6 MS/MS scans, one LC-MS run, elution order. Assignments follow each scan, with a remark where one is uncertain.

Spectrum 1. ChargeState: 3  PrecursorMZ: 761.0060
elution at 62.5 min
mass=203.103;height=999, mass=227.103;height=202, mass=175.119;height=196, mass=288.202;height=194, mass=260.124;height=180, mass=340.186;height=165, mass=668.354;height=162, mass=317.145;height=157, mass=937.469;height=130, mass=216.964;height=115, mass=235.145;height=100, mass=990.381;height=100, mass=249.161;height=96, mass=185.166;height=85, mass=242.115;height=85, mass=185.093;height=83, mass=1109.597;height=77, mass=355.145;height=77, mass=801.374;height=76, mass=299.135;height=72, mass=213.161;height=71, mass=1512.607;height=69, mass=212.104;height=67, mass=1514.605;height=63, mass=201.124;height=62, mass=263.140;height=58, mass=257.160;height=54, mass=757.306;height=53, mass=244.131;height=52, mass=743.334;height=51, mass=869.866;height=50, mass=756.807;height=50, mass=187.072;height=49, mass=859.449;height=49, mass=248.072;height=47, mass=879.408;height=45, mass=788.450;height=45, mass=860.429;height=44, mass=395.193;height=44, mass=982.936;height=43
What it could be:
  SC(+57.02)DKTHTC(+57.02)PPC(+57.02)PAPELLGGPS: 90%
Elemental formula: C94H149N27O33S3
Mass error: -0.5 ppm
Stretches of unproven order: S1-C2, D3-C8, P9-A13, P14-E15, P20-S21
Peak identities:
ion	m/z
y2-H2O	185.093
y2	203.103
int GGP	212.104
int PE	227.103
y3-H2O	242.115
int DK	244.131
b2	248.072
y3	260.124
y4-H2O	299.135
y4	317.145
int PEL	340.186
int C(+57.02)PP	355.145
int PAPE	395.193
b13++	756.807
b13++ M+1	757.306
b15++	869.866
b17++	982.936
b8	990.381
b13	1512.607

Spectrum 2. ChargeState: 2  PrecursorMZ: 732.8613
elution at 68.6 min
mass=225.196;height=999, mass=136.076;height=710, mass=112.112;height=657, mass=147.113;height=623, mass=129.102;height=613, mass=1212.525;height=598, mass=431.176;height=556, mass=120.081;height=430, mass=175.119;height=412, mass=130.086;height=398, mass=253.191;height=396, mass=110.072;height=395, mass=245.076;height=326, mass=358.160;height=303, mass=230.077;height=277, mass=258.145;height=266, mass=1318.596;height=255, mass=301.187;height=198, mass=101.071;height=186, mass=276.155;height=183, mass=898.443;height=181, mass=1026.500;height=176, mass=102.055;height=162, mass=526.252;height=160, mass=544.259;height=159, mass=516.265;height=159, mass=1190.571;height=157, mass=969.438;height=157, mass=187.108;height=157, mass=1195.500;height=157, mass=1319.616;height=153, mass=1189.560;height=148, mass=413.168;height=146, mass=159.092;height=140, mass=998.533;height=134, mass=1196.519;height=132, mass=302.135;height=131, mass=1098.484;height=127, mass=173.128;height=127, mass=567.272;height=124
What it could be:
  (+26.02)-ILNEMRDQYEK: 80%
Peak identities:
ion	m/z
immonium Q	101.071
immonium E	102.055
a1	112.112
y1-H2O	129.102
y1-NH3	130.086
immonium Y	136.076
y1	147.113
a2	225.196
b2	253.191
y2-H2O	258.145
y2	276.155
y4	567.272
b7	898.443
y7	969.438
b8	1026.500
y8	1098.484
b9	1189.560
b9 M+1	1190.571
y9-NH3	1195.500
y9	1212.525
b10	1318.596

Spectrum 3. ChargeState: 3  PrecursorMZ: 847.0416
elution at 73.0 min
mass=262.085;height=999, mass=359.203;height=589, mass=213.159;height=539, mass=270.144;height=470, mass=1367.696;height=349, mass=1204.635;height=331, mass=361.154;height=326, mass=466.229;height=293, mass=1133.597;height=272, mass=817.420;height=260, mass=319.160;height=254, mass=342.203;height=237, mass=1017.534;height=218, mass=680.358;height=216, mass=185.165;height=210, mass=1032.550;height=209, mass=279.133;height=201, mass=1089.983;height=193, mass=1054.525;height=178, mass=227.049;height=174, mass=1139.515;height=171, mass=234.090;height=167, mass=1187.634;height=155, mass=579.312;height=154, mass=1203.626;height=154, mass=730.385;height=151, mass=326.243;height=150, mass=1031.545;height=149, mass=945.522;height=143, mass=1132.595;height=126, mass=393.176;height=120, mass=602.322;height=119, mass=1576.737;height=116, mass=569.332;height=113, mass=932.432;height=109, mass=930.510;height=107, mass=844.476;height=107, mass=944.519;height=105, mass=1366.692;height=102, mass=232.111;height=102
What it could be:
  TC(+57.02)VADESAENC(+57.02)DK(+42.01)SLHTLFGDK: 90%
Elemental formula: C104H163N29O41S2
Mass error: +1.1 ppm
Protein match: Albumin (ALB, P02768)
Location: 76-97
Stretches of unproven order: T1-C2, A4-E6, S7-E9, N10-D12, G20-K22
Peak identities:
ion	m/z
a2	234.090
b2	262.085
y3	319.160
b3	361.154
y4	466.229
y5	579.312
y6	680.358
y7	817.420
y8	930.510
y16++	932.432
y9	1017.534
y19++	1089.983
y20++	1139.515
y10	1187.634
y13	1576.737

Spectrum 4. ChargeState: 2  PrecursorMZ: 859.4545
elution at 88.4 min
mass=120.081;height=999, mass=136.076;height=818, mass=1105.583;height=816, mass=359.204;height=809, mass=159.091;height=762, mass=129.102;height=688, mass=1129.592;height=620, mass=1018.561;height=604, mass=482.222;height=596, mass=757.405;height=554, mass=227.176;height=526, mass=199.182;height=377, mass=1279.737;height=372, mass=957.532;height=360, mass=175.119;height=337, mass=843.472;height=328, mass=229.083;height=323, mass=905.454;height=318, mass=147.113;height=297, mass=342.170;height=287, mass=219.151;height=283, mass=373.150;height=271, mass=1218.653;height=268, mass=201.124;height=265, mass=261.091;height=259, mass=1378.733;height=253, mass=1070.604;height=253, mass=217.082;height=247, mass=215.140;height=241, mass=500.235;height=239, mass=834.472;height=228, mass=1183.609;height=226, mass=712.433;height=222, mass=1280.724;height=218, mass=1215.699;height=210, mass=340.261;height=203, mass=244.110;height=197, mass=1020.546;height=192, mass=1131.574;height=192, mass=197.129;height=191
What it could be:
  (+42.01)-ADLTGISPSPNLYLSK: 40%
Peak identities:
ion	m/z
y1-H2O	129.102
immonium Y	136.076
y1	147.113
b2	229.083
b3	342.170
b5-H2O	482.222
b5	500.235
y7	834.472
y9	1018.561
y10	1105.583
y11	1218.653

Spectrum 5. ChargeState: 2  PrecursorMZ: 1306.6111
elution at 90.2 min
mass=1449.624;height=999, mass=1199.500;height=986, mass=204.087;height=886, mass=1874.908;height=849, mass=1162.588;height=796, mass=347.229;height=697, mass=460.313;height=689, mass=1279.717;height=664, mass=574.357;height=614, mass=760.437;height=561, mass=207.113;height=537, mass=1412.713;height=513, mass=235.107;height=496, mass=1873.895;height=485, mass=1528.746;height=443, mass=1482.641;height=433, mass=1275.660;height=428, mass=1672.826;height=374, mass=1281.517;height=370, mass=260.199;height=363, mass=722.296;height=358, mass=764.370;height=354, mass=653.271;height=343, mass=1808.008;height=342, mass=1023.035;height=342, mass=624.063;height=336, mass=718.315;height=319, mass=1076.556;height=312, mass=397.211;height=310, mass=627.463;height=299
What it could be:
  SFFTDDDKQDHLSWEWNLSIK at M+1: 99%
Elemental formula: C119H167N29O38
Protein match: Rho GDP-dissociation inhibitor 2 (ARHGDIB, P52566)
Location: 176-196
Stretches of unproven order: S1-F2, F3-Q9, S13-E15, I20-K21
Peak identities:
ion	m/z
a2	207.113
b2	235.107
y2	260.199
y3	347.229
y4	460.313
y5	574.357
y6	760.437
y12++	764.370
y9	1162.588
b10	1199.500
y10	1275.660
y11	1412.713
b12	1449.624

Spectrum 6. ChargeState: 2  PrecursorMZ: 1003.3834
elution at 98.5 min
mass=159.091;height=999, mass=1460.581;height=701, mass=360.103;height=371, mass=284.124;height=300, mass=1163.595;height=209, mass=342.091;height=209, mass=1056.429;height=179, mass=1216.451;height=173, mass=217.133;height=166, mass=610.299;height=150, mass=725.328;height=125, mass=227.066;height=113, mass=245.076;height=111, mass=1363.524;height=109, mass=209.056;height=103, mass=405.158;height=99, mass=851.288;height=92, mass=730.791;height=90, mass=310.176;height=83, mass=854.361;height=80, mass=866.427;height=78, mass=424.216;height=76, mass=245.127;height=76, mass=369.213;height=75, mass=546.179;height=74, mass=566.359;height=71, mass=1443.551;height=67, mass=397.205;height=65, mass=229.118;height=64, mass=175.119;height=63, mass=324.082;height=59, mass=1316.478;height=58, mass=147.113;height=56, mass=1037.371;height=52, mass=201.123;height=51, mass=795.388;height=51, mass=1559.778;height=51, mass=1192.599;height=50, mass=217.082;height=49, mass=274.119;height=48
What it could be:
  (+42.01)-DSDWPFC(+57.02)SDEDWNYK: 85%
Elemental formula: C89H112N20O32S
Mass error: +2.5 ppm
Protein match: Fibrinogen alpha chain (FGA, P02671)
Location: 49-63
Stretches of unproven order: D1-S2
Peak identities:
ion	m/z
y1	147.113
immonium W	159.091
a2	217.082
int PF-CO	217.133
b2-H2O	227.066
b2	245.076
int PF	245.127
y2	310.176
b3-H2O	342.091
b3	360.103
int PFC(+57.02)	405.158
y3	424.216
b4	546.179
y4	610.299
y5	725.328
y11++	730.791
y6	854.361
b8	1037.371
y8	1056.429
y9	1216.451
y10	1363.524
y11-NH3	1443.551
y11	1460.581

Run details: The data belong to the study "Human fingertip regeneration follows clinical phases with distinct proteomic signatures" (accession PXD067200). organism=Homo sapiens. Wound fluid proteins separated by gel; gel regions excised, reduced, alkylated, in-gel trypsin digested; retention time peptide standards spiked; nano-LC with trap column, 90 min gradient; Q Exactive HF data-dependent acquisition, label-free. The sample: material: wound fluid; clinical group: fingertip amputation wound; treatment: silicone finger cap. The protein sample was treated with trypsin for digestion. Which instrument? Q Exactive HF.